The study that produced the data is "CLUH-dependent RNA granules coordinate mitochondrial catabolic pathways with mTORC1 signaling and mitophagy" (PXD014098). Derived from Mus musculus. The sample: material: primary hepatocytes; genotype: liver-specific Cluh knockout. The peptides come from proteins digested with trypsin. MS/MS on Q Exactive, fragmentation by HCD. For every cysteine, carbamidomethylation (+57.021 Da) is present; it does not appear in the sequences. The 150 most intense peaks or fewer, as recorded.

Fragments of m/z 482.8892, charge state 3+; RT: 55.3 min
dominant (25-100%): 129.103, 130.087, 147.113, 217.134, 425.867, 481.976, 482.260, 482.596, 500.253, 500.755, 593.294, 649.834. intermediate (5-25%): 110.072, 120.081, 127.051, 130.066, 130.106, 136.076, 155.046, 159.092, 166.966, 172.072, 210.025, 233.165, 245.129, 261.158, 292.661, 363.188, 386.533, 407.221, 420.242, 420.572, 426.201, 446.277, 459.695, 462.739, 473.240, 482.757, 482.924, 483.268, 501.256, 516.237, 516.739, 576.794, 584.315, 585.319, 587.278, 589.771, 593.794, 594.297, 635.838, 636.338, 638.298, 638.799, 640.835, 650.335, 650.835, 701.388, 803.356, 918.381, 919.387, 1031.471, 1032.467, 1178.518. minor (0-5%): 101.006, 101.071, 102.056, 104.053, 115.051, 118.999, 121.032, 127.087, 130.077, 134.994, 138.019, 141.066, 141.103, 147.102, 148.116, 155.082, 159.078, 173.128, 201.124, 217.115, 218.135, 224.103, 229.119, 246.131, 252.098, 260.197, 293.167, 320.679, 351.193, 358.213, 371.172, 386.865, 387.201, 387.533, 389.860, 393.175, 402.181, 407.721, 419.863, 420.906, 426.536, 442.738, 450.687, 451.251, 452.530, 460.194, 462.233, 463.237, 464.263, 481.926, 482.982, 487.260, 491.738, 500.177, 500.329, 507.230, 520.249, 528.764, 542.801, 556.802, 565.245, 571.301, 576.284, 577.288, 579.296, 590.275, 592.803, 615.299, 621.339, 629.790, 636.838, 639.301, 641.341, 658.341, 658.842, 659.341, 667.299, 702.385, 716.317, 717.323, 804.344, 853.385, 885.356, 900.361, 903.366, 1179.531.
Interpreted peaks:
147.11 → y1
363.19 → y3
587.28 → y5
716.32 → y6
803.36 → y7
402.18 → y7++
918.38 → y8
459.70 → y8++
1031.47 → y9
516.24 → y9++
589.77 → y10++
638.30 → y11++
425.87 → y11+++
172.07 → b2
129.10 → y1-H2O
130.09 → y1-NH3
130.07 → y2-NH3++
393.18 → y7-H2O++
450.69 → y8-H2O++
507.23 → y9-H2O++
629.79 → y11-NH3++
155.05 → b2-NH3
252.10 → b3-NH3
201.12 → internal LD-CO
217.13 → internal PF-CO
229.12 → internal LD
233.17 → internal FL-CO
245.13 → internal PF
261.16 → internal FL
358.21 → internal PFL
473.24 → internal PFLD
102.06 → imm E
110.07 → imm H
120.08 → imm F
148.12 → y1 iso1
218.14 → internal PF-CO iso1
246.13 → internal PF iso1
426.20 → y11+++ iso1
426.54 → y11+++ iso2
460.19 → y8++ iso1
516.74 → y9++ iso1
590.28 → y10++ iso1
638.80 → y11++ iso1
639.30 → y11++ iso2
919.39 → y8 iso1
1032.47 → y9 iso1
Top candidate: GNPFLDSESHSEK
Certainty: almost certain
PTMs: none | Chemical formula: C61H91N17O24 | Mass error: +2.4 ppm | Share of listed intensity explained: 38% | Bonds covered: 9 of 12 | Source protein: Monocyte differentiation antigen CD14 (Cd14, P10810) | Protein's organism: Mus musculus | Order not fixed by the main ion series: G1-N2, S9-H10, S11-E12